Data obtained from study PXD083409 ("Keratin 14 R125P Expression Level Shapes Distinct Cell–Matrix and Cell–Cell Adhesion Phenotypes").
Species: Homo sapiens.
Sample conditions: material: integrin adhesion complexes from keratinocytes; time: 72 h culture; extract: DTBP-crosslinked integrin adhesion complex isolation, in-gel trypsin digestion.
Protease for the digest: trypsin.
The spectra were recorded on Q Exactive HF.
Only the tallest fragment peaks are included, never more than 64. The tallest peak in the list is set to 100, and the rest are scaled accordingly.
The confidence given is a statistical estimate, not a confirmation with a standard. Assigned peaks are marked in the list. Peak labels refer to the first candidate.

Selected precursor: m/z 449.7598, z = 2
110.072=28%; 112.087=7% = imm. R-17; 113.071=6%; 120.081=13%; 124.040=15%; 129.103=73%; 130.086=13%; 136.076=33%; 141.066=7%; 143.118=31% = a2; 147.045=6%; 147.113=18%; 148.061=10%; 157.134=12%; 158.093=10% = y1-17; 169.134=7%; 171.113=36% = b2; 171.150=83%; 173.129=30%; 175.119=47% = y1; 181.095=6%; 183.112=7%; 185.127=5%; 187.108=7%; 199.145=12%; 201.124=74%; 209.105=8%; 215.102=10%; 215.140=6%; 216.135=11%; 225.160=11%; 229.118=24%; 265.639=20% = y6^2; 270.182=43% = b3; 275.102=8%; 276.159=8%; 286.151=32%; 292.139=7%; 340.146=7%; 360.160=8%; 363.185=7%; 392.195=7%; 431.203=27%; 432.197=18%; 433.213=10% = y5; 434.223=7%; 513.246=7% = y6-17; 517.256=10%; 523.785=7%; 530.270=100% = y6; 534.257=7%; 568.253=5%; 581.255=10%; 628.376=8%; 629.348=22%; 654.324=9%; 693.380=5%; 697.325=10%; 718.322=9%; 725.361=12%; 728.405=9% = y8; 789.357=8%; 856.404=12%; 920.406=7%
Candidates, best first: {"GLVVPSGGGR": "99%"}
Molecular formula: C38H67N13O12; Calculated monoisotopic mass: 897.5032 Da; Explained intensity: 28%; Cleavages seen: 5 of 9; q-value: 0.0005; Source protein: Nuclear pore complex protein Nup50 (NUP50, Q9UKX7); Organism: Homo sapiens; Order not fixed by the main ion series: G1-L2, S6-G9